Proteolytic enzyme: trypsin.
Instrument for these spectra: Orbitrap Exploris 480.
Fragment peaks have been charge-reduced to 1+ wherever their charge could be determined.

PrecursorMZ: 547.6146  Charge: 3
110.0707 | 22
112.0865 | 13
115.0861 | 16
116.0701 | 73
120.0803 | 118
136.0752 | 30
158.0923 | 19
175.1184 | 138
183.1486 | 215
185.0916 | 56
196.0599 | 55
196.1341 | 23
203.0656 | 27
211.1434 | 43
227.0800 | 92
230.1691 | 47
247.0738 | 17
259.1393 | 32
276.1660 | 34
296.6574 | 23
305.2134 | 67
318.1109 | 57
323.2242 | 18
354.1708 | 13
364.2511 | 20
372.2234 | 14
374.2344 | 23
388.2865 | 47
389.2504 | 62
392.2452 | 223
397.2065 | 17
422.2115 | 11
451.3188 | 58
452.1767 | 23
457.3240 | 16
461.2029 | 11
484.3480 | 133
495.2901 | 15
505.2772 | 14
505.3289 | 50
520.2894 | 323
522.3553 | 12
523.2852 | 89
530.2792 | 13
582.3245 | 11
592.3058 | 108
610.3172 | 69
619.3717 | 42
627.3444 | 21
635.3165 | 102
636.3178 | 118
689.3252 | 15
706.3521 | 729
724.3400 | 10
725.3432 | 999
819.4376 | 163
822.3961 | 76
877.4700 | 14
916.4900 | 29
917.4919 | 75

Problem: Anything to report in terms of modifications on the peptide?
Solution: Yep: a TMTpro tag on the N-terminus.

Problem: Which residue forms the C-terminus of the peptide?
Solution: R, that is, arginine.

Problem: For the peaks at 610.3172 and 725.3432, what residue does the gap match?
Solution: The distance between the peaks is 115.0260, which fits the residue mass of aspartate (D), 115.0269.

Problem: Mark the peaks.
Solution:
  112.09 imm R-NH3
  158.09 y1-NH3
  175.12 y1
  183.15 int PI-CO
  203.07 int SD
  211.14 int PI
  247.07 int DM
  259.14 y2-NH3
  276.17 y2
  305.21 cleaved tag
  318.11 int ADM
  364.25 a1
  372.22 y3-NH3
  389.25 y3
  392.25 b1
  397.21 int DPIA
  461.20 int DMLT
  495.29 a2
  505.28 b2-H2O
  520.29 y4
  523.29 b2
  582.32 a3
  592.31 b3-H2O
  610.32 b3
  635.32 y5
  689.33 y6-NH3
  706.35 y6
  725.34 b4
  819.44 y7
  822.40 b5
  916.49 y8

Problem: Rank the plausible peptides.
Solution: (+304.21)-SMSDPIADMLTR, very high, 99%